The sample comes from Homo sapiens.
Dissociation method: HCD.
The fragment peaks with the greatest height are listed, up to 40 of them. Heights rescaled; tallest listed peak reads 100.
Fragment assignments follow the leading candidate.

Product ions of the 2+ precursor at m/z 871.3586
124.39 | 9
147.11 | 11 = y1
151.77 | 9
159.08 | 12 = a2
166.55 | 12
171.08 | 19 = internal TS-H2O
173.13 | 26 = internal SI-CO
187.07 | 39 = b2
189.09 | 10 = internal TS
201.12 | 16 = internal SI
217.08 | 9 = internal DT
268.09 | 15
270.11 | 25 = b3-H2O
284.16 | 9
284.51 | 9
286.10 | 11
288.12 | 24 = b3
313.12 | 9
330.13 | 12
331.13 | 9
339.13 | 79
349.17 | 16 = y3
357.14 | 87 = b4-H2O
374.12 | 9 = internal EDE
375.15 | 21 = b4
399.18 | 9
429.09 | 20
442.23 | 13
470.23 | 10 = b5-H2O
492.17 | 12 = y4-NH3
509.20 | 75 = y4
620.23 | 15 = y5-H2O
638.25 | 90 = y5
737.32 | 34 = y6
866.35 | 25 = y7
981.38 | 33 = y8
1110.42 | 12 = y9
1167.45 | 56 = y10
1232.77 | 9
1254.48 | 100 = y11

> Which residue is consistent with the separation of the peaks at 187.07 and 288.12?
Spacing 101.05 -> threonine (T), residue mass 101.05.

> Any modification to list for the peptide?
Yes. On the peptide: carbamidomethylation on C13.

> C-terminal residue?
Lysine, K.

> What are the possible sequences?
#1 ADTSISGEDEVEC(+57.02)SDK (very strong)

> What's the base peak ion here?
mz=1254.48; ion=y11; description=the last 11 residues (SGEDEVECSDK), charge 1+

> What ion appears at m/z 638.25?
mz=638.25; ion=y5; description=the last 5 residues (ECSDK), charge 1+

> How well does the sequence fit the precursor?
The deviation from the calculated m/z of 871.3571 is +1.7 ppm.

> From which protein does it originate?
WD repeat-containing protein 37 (WDR37, Q9Y2I8), residues 239 to 254.